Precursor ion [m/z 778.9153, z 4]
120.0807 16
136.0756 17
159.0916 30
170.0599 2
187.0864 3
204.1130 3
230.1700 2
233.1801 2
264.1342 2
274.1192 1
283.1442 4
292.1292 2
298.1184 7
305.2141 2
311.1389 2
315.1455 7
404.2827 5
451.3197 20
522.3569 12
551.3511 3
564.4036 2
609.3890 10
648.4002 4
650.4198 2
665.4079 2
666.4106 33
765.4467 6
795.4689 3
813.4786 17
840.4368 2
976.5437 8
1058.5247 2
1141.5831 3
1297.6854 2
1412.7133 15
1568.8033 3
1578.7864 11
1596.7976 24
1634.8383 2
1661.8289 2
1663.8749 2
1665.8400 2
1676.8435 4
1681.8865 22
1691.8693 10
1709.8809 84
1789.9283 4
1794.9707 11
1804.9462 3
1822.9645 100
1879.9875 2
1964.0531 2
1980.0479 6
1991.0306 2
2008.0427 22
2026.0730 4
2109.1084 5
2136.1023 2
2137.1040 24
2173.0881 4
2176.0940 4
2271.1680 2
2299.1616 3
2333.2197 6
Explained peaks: 451.32 y1 +K(+304.21); 522.36 y2 +A; 609.39 y3 +S; 666.41 y4 +G; 813.48 y5 +F; 976.54 y6 +Y; 404.28 b1 +(+304.21)-V; 551.35 b2 +F; 650.42 b3 +V; 765.45 b4 +D; 1141.58 b7 +NFD; 1297.69 b8 +R; 1412.71 b9 +D; 1596.80 b11 +PS; 1709.88 b12 +L; 1822.96 b13 +I; 2137.10 b15 +WQ; 648.40 y4-H2O; 795.47 y5-H2O; 1578.79 b11-H2O; 1691.87 b12-H2O; 1804.95 b13-H2O; 1991.03 b14-H2O; 1568.80 a11; 1681.89 a12; 1794.97 a13; 2109.11 a15; 264.13 int(QY-CO); 283.14 int(YF-CO); 292.13 int(QY); 311.14 int(YF); 315.15 int(WQ); 120.08 imm F; 136.08 imm Y; 159.09 imm W; 305.21 whole tag
Best candidate: (+304.21)-VFVDNFDRDPSLIWQYFGSAK(+304.21)
Posterior probability: 99%
Chemical formula: C134[13C]14H216N30[15N]4O39
Monoisotopic mass: 3111.6315 Da
Mass error: +0.2 ppm
Intensity explained: 84%
Bond coverage: 16 of 20
From protein: Voltage-dependent calcium channel subunit alpha-2/delta-3 (Cacna2d3, Q8CFG5)
Position in protein: 198-218
Order taken from the database: N5-D7, P10-S11, W14-Q15

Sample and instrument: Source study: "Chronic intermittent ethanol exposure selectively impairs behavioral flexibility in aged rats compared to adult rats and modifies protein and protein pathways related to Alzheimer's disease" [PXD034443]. The sample was prepared from Rattus norvegicus. Experimental condition: material: hippocampus; time: aged (70 weeks old at start); tmt mix: ethanol gavage and water gavage rats; fraction: 15. The peptides come from proteins digested with trypsin. Recorded on Q Exactive HF.